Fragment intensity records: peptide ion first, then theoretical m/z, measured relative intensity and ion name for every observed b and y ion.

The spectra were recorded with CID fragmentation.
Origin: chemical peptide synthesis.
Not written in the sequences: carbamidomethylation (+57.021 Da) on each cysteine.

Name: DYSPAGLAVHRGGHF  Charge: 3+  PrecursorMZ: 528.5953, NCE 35
152.076;1 [y2(2+)] | 166.086;1 [y1] | 209.098;1 [y4(2+)] | 279.098;17 [b2] | 287.148;1 [y5(2+)]
303.145;1 [y2] | 355.678;1 [y6(2+)] | 360.167;1 [y3] | 366.130;14 [b3] | 405.212;1 [y7(2+)]
417.188;1 [y4] | 440.730;2 [y8(2+)] | 463.182;1 [b4] | 497.272;2 [y9(2+)] | 525.783;1 [y10(2+)]
534.219;1 [b5] | 561.302;5 [y11(2+)] | 573.289;1 [y5] | 584.299;1 [b11(2+)] | 591.241;1 [b6]
641.320;1 [b13(2+)] | 653.344;100 [y13(2+)] | 704.325;1 [b7] | 709.850;2 [b14(2+)] | 710.348;3 [y6]
734.876;1 [y14(2+)] | 775.362;1 [b8] | 809.417;1 [y7] | 874.430;1 [b9] | 880.454;1 [y8]
993.538;1 [y9] | 1011.489;1 [b10] | 1050.559;1 [y10] | 1121.596;1 [y11] | 1305.681;1 [y13]

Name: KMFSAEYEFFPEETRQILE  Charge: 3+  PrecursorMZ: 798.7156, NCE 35
260.143;1 [b2] | 261.145;6 [y2] | 283.144;1 [b5(2+)] | 347.665;1 [b6(2+)] | 374.229;1 [y3]
380.222;1 [y6(2+)] | 407.211;1 [b3] | 429.197;1 [b7(2+)] | 493.718;1 [b8(2+)] | 494.243;1 [b4]
502.287;1 [y4] | 509.264;1 [y8(2+)] | 557.791;13 [y9(2+)] | 565.280;1 [b5] | 567.252;1 [b9(2+)]
631.325;4 [y10(2+)] | 640.786;6 [b10(2+)] | 658.388;2 [y5] | 689.313;2 [b11(2+)] | 694.323;1 [b6]
704.859;1 [y11(2+)] | 753.834;1 [b12(2+)] | 759.436;3 [y6] | 769.380;1 [y12(2+)] | 818.355;1 [b13(2+)]
850.912;1 [y13(2+)] | 857.386;1 [b7] | 868.879;1 [b14(2+)] | 888.479;2 [y7] | 915.433;1 [y14(2+)]
946.930;10 [b15(2+)] | 986.429;1 [b8] | 994.468;1 [y16(2+)] | 1010.959;24 [b16(2+)] | 1017.521;1 [y8]
1067.501;100 [b17(2+)] | 1068.002;100 [y17(2+)] | 1114.574;7 [y9] | 1124.043;44 [b18(2+)] | 1133.497;3 [b9]
1133.522;3 [y18(2+)] | 1261.642;1 [y10] | 1280.566;7 [b10] | 1537.753;1 [y12]

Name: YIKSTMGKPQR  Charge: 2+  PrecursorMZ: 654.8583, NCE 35
277.155;4 [b2] | 303.178;1 [y2] | 400.230;32 [y3] | 405.250;3 [b3] | 409.221;1 [y7(2+)]
452.737;8 [y8(2+)] | 492.282;8 [b4] | 503.773;1 [b9(2+)] | 516.785;100 [y9(2+)] | 528.325;6 [y4]
567.802;1 [b10(2+)] | 573.327;11 [y10(2+)] | 585.347;29 [y5] | 593.329;4 [b5] | 716.387;19 [y6]
724.370;9 [b6] | 781.391;4 [b7] | 817.435;27 [y7] | 904.467;63 [y8] | 909.486;21 [b8]
1006.539;1 [b9] | 1032.562;22 [y9] | 1134.598;4 [b10] | 1145.646;1 [y10]

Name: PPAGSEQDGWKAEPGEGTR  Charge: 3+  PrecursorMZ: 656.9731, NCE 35
195.113;2 [b2] | 260.130;2 [y5(2+)] | 266.150;2 [b3] | 276.167;1 [y2] | 308.656;7 [y6(2+)]
323.171;1 [b4] | 333.188;10 [y3] | 373.177;1 [y7(2+)] | 410.203;2 [b5] | 462.231;1 [y4]
472.743;18 [y9(2+)] | 519.252;6 [y5] | 539.246;5 [b6] | 577.267;2 [b11(2+)] | 594.294;49 [y11(2+)]
612.786;21 [b12(2+)] | 616.305;100 [y6] | 667.305;4 [b7] | 677.307;31 [b13(2+)] | 715.837;3 [y13(2+)]
725.833;2 [b14(2+)] | 745.348;26 [y7] | 754.344;1 [b15(2+)] | 780.358;2 [y14(2+)] | 782.332;47 [b8]
816.385;59 [y8] | 818.866;10 [b16(2+)] | 823.874;2 [y15(2+)] | 839.353;8 [b9] | 847.376;1 [b17(2+)]
852.385;19 [y16(2+)] | 887.903;21 [y17(2+)] | 936.430;52 [y18(2+)] | 944.480;10 [y9] | 1025.432;26 [b10]
1130.559;1 [y10] | 1153.527;4 [b11] | 1187.580;2 [y11] | 1224.564;1 [b12] | 1302.607;1 [y12]
1353.607;1 [b13] | 1430.666;1 [y13]

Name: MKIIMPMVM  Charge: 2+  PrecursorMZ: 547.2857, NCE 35
249.127;6 [y2] | 260.143;4 [b2] | 309.179;1 [b5(2+)] | 373.227;5 [b3] | 380.167;1 [y3]
472.760;51 [b8(2+)] | 477.220;100 [y4] | 481.765;3 [y8(2+)] | 486.311;54 [b4] | 608.260;57 [y5]
617.351;96 [b5] | 714.404;2 [b6] | 721.345;3 [y6] | 834.429;9 [y7] | 845.445;12 [b7]
944.513;36 [b8] | 962.524;1 [y8]

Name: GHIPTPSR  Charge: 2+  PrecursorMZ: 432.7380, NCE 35
175.119;1 [y1] | 195.088;29 [b2] | 203.116;1 [b4(2+)] | 230.629;1 [y4(2+)] | 253.640;1 [b5(2+)]
262.151;1 [y2] | 279.156;1 [y5(2+)] | 308.172;67 [b3] | 335.698;1 [y6(2+)] | 345.682;1 [b7(2+)]
359.204;1 [y3] | 404.227;1 [y7(2+)] | 405.224;1 [b4] | 460.251;1 [y4] | 506.272;1 [b5]
557.304;100 [y5] | 603.325;1 [b6] | 670.388;16 [y6] | 690.357;1 [b7]

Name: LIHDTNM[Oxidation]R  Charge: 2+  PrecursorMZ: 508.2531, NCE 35
175.119;1 [y1] | 227.175;1 [b2] | 240.134;1 [b4(2+)] | 322.154;1 [y2] | 326.640;1 [y5(2+)]
347.680;1 [b6(2+)] | 364.234;9 [b3] | 395.169;100 [y6(2+)] | 421.197;1 [b7(2+)] | 436.197;1 [y3]
451.711;7 [y7(2+)] | 479.261;3 [b4] | 537.245;6 [y4] | 580.309;1 [b5] | 652.272;16 [y5]
694.352;1 [b6] | 789.331;12 [y6] | 841.387;1 [b7] | 902.415;1 [y7]

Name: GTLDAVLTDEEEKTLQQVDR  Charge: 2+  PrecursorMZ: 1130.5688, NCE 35
387.187;4 [b4] | 389.214;7 [y3] | 458.225;5 [b5] | 517.273;18 [y4] | 557.293;13 [b6]
623.325;3 [y10(2+)] | 645.331;28 [y5] | 670.377;11 [b7] | 687.847;5 [y11(2+)] | 701.341;1 [b13(2+)]
745.360;5 [y12(2+)] | 758.416;46 [y6] | 771.425;7 [b8] | 795.884;6 [y13(2+)] | 808.407;2 [b15(2+)]
852.426;38 [y14(2+)] | 859.463;98 [y7] | 872.436;2 [b16(2+)] | 886.452;12 [b9] | 901.960;29 [y15(2+)]
936.465;6 [b17(2+)] | 937.479;100 [y16(2+)] | 987.558;71 [y8] | 994.992;12 [y17(2+)] | 1015.494;11 [b10]
1043.513;7 [b19(2+)] | 1051.534;17 [y18(2+)] | 1116.601;47 [y9] | 1144.537;5 [b11] | 1245.643;33 [y10]
1273.579;8 [b12] | 1374.686;77 [y11] | 1401.674;7 [b13] | 1489.713;59 [y12] | 1502.722;14 [b14]
1590.761;99 [y13] | 1615.806;13 [b15] | 1703.845;70 [y14] | 1743.865;10 [b16] | 1802.913;13 [y15]
1871.923;6 [b17] | 1873.950;4 [y16] | 1970.992;5 [b18] | 1988.977;2 [y17]